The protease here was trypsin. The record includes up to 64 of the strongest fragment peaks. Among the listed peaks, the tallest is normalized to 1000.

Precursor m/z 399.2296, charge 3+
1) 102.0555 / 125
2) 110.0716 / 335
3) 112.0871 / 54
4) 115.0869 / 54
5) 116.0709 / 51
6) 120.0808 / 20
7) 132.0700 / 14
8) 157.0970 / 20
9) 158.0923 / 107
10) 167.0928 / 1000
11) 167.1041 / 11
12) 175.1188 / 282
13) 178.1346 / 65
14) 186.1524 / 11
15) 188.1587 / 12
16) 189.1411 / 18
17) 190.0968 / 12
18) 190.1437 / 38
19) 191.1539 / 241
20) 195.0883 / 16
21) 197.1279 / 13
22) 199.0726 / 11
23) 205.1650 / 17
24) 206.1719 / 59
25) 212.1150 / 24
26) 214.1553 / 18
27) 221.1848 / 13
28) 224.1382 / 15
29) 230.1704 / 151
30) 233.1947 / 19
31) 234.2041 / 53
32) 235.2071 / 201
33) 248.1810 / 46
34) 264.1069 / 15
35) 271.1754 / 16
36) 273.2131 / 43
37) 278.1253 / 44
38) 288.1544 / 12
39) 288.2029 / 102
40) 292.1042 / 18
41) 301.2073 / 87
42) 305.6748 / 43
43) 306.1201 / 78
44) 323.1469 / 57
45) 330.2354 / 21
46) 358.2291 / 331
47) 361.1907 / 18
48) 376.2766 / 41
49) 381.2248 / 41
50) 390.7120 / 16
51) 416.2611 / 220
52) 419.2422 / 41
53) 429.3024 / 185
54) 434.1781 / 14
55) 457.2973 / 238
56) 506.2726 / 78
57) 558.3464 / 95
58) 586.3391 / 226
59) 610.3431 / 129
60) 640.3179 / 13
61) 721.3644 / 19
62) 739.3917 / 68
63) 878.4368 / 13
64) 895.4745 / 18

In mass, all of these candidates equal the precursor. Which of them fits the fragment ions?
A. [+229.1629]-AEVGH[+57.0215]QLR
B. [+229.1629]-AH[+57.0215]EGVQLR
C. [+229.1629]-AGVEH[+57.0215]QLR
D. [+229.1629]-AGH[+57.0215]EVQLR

C; [+229.1629]-AGVEH[+57.0215]QLR.

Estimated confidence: 90%
Ions assigned:
ion	m/z
immonium H	110.0716
b2	358.2291
y1	175.1188
b3	457.2973
b4	586.3391
y3	416.2611
a3	429.3024
whole tag	230.1704
y4	610.3431
immonium E	102.0555
y1-NH3	158.0923
y2	288.2029
a4	558.3464
b1	301.2073
y5	739.3917
int. H[+57.0215]Q	323.1469
immonium R-NH3	112.0871
a1	273.2131
y4 2+	305.6748
a2	330.2354
int. GV	157.0970
y5-H2O 2+	361.1907
y7	895.4745
b5 2+	390.7120
y2-NH3	271.1754